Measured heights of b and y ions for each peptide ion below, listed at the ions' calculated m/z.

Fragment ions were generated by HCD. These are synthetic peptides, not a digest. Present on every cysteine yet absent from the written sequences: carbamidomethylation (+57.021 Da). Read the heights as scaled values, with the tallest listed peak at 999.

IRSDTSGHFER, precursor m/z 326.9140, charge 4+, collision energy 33
732.342/80 = y6
645.310/150 = y5
588.289/140 = y4
472.251/200 = b4
451.230/999 = y3
417.199/40 = y7++
397.855/40 = y10+++
366.675/110 = y6++
357.224/40 = b3
323.159/160 = y5++
304.162/200 = y2
294.648/430 = y4++
270.192/90 = b2
175.119/430 = y1

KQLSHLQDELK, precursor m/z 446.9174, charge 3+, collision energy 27
1079.548/97 = b9
969.500/161 = y8
882.468/64 = y7
745.409/516 = y6
707.420/129 = b6
632.325/612 = y5
605.825/709 = y10++
596.820/838 = b10++
594.336/483 = b5
541.796/644 = y9++
540.278/999 = b9++
504.266/290 = y4
485.254/290 = y8++
475.756/516 = b8++
457.277/97 = b4
441.738/258 = y7++
418.243/161 = b7++
389.239/193 = y3
373.208/193 = y6++
370.245/32 = b3
354.214/97 = b6++
297.672/322 = b5++
260.197/870 = y2
257.161/32 = b2
147.113/644 = y1

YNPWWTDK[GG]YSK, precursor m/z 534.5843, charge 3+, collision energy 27
1227.579/70 = y8
1041.500/350 = y7
855.421/240 = y6
754.373/130 = y5
719.841/40 = y10++
662.820/999 = y9++
639.346/90 = y4
614.293/60 = y8++
428.214/50 = y6++
397.208/70 = y3
278.114/310 = b2
234.145/70 = y2
147.113/70 = y1

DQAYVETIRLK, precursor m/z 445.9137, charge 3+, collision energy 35
1021.604/30 = y8
858.541/470 = y7
759.472/999 = y6
630.430/669 = y5
546.824/120 = y9++
529.382/230 = y4
511.306/170 = y8++
478.193/20 = b4
429.774/360 = y7++
416.298/150 = y3
380.240/210 = y6++
315.719/110 = y5++
315.130/130 = b3
265.195/10 = y4++
260.197/60 = y2
244.093/490 = b2
147.113/120 = y1